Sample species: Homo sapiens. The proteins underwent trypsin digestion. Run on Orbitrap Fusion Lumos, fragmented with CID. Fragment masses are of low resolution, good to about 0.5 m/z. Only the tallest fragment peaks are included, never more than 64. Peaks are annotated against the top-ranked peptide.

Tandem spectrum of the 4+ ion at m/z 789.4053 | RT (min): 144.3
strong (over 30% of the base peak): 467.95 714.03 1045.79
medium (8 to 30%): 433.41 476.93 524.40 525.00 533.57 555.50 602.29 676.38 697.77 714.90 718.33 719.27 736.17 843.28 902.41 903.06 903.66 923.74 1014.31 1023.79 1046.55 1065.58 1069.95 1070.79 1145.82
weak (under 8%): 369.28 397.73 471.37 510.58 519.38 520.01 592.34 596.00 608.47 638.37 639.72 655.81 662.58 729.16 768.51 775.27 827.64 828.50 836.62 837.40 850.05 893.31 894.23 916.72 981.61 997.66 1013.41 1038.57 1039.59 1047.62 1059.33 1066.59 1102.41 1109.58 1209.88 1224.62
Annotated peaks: b4^2 = 369.28, b5^2 = 397.73, b6^2 = 433.41, b7-18^2 = 467.95, b7^2 = 476.93, b8^2 = 533.57, y9^2 = 555.50, y4 = 592.34, b3 = 608.47, y12^2 = 736.17, y6 = 828.50, b13^2 = 843.28, b14^2 = 916.72, y15^2 = 923.74, b16^2 = 1023.79, y8 = 1038.57, y8 iso1 = 1039.59, y17^2 = 1045.79, b17^2 = 1059.33, b8 = 1065.58, b8 iso1 = 1066.59, y9 = 1109.58, y19^2 = 1145.82, y21^2 = 1209.88, y10 = 1224.62
Shortlist:
  (+229.16)-QIHEGASLPFFEVFVDAPLHVC(+57.02)EQR (99%)
Backbone bonds with an ion: 14 of 24
From protein: Bifunctional 3'-phosphoadenosine 5'-phosphosulfate synthase 1 (PAPSS1, O43252)
Taxon: Homo sapiens
Observed mass: 3153.592 Da
Order not fixed by the main ion series: Q1-H3, P9-F10, F11-V13, P18-L19, H20-V21, C22-R25